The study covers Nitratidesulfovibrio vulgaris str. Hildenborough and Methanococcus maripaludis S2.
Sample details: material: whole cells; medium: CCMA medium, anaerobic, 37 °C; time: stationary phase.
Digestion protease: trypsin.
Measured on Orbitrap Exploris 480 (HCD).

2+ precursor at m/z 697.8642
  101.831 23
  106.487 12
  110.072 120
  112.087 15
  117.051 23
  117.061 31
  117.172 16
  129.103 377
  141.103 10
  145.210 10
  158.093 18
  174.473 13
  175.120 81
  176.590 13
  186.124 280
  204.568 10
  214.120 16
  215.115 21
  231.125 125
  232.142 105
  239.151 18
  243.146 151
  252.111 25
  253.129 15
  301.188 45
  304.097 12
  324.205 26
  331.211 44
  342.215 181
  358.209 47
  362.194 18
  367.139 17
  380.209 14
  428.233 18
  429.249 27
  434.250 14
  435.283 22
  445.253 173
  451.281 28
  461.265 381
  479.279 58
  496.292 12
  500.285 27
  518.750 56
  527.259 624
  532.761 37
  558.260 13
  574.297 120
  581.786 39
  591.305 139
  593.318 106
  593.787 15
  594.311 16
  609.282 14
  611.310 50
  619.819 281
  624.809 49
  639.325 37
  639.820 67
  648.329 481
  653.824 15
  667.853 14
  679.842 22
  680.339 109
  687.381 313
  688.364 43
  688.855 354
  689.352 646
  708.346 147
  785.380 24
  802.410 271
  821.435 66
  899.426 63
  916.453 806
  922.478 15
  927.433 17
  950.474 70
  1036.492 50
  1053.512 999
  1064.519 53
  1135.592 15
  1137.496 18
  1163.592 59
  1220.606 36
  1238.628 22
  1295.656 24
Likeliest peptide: VGGKHNDLENVGR (confidence 0.99)
PTMs: none; Molecular formula: C57H95N21O20; Calculated mass: 1393.7062 Da; Precursor mass error: +5.5 ppm; Explained intensity: 90%; Bond coverage: 12 of 12; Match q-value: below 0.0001; Order not shown by the fragments: none
Fragment matches:
110.072 → Imm-H
112.087 → Imm-R-NH3
129.103 → a2+
158.093 → y1-NH3+
175.120 → y1+
186.124 → a3+
214.120 → b3+
215.115 → y2-NH3+
232.142 → y2+
243.146 → internal GGK
252.111 → internal HN
324.205 → b4-H2O+
331.211 → y3+
342.215 → b4+
367.139 → internal HND
380.209 → internal KHN
445.253 → y4+
451.281 → a5+
461.265 → b5-H2O+
479.279 → b5+
518.750 → y9-NH3++
527.259 → y9++
532.761 → b10++
574.297 → y5+
591.305 → y10++
593.318 → b6+
611.310 → y11-NH3++
619.819 → y11++
639.325 → y12-H2O++
639.820 → y12-NH3++
648.329 → y12++
687.381 → y6+
688.855 → p-H2O++
689.352 → p-NH3++
708.346 → b7+
785.380 → y7-NH3+
802.410 → y7+
821.435 → b8+
899.426 → y8-NH3+
916.453 → y8+
922.478 → a9+
950.474 → b9+
1036.492 → y9-NH3+
1053.512 → y9+
1064.519 → b10+
1135.592 → a11+
1163.592 → b11+
1220.606 → b12+
1238.628 → y11+
1295.656 → y12+